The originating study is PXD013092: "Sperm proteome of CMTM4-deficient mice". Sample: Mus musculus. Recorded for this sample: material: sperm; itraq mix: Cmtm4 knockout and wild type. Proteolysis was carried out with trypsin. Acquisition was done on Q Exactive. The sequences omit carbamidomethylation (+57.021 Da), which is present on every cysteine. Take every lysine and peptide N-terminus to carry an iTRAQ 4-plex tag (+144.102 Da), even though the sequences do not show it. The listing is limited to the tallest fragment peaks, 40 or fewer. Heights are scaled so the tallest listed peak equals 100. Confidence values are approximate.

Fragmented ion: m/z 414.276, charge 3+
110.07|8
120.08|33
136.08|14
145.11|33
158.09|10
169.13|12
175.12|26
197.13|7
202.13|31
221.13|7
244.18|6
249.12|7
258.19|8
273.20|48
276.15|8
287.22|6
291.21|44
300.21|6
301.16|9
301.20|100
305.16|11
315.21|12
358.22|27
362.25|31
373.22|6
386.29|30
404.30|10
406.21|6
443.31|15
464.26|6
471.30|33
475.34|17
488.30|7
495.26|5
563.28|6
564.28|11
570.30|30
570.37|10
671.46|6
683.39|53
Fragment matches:
- 145.11: cleaved tag
- 244.18: b1
- 273.20: y1-H2O
- 291.21: y1
- 358.22: b2
- 362.25: y2
- 443.31: a3
- 471.30: b3
- 475.34: y3
- 570.37: b4
- 671.46: y5
Leading candidate: VNIVPVIAK (probable)
Matched intensity: 36% | Order taken from the database: P5-V6